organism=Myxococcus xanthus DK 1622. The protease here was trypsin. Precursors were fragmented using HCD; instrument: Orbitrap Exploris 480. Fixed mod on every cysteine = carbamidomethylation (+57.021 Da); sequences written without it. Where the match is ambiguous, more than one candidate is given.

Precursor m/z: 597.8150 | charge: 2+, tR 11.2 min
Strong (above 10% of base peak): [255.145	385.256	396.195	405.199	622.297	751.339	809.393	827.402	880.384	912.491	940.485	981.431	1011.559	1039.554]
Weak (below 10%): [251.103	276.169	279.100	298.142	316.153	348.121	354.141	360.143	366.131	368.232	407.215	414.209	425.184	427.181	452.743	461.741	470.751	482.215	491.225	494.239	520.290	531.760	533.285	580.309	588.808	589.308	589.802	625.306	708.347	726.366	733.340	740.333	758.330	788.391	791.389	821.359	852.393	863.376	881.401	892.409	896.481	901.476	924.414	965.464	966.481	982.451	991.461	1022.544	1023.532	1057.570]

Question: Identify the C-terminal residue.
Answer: Histidine (H).

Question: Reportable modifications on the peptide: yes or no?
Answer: No, none to report.

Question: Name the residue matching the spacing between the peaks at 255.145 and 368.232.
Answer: Delta = 113.087; match: leucine or isoleucine (L/I) (residue mass 113.084).

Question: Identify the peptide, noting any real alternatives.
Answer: RGQGPETTIVH
Chance of being right: 95%

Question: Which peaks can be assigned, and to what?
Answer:
255.145 y2
368.232 y3
625.306 b6
726.366 b7
827.402 b8
414.209 b8 2+
940.485 b9
470.751 b9 2+
1039.554 b10
520.290 b10 2+
708.347 b7-H2O
809.393 b8-H2O
405.199 b8-H2O 2+
461.741 b9-H2O 2+
1022.544 b10-NH3
912.491 a9
1011.559 a10
588.808 precursor-H2O 2+
589.308 precursor-NH3 2+

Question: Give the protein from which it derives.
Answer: Biotin carboxyl carrier protein of acetyl-CoA carboxylase (BHS09_28860, A0AAE6KUQ6), residues 64 to 74 (shared; other genes: 1).

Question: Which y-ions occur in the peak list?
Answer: y2 and y3.

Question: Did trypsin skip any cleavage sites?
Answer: It contains 1, located after R1.